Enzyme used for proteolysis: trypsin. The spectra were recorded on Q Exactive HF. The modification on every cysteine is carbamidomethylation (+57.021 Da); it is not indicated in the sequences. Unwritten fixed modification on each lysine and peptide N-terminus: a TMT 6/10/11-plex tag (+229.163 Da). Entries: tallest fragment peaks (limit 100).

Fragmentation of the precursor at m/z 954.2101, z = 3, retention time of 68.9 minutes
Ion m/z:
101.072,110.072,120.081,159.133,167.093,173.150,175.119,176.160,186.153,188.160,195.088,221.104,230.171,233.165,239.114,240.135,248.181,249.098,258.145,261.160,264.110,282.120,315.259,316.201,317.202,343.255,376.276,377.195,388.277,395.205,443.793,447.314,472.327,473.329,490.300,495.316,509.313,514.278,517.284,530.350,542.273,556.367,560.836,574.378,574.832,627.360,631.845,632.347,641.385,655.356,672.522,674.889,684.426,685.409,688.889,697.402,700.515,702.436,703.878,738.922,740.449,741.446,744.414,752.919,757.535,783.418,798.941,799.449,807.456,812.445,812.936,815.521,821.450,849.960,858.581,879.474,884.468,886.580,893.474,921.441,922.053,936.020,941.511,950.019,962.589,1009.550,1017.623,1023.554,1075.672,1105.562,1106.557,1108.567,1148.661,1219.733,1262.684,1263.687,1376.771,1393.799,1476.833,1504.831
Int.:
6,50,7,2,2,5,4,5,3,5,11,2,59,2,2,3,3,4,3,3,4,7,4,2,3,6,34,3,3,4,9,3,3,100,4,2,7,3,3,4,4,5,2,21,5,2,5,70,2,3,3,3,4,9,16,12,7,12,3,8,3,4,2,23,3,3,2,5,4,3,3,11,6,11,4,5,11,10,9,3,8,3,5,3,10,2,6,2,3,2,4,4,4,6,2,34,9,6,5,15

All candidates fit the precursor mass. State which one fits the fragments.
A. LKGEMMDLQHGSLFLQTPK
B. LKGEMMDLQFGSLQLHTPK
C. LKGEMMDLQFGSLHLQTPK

LKGEMMDLQHGSLFLQTPK, choice A.

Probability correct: 0.99
Peak assignments:
Q immonium	101.072
H immonium	110.072
F immonium	120.081
internal-HG-CO	167.093
internal-HG	195.088
cleaved tag	230.171
internal-LF-CO	233.165
internal-GSL-H2O	240.135
internal-GSL	258.145
internal-LF	261.160
internal-HGS-H2O	264.110
internal-HGS	282.120
a1	315.259
b1	343.255
y1	376.276
internal-HGSL	395.205
b4++	443.793
y2	473.329
b5++	509.313
y3-H2O	556.367
y3	574.378
b6++	574.832
b7++	632.347
a2	672.522
y4-H2O	684.426
y4-NH3	685.409
b8++	688.889
b2	700.515
y4	702.436
b9++	752.919
b3	757.535
b10-H2O++	812.445
b10-NH3++	812.936
y5	815.521
b10++	821.450
b11++	849.960
a4	858.581
b12-H2O++	884.468
b4	886.580
b12++	893.474
b13-NH3++	941.511
b13++	950.019
y6	962.589
b5	1017.623
b14++	1023.554
y7	1075.672
b6	1148.661
y9	1219.733
b7	1263.687
b8	1376.771
a9	1476.833
b9	1504.831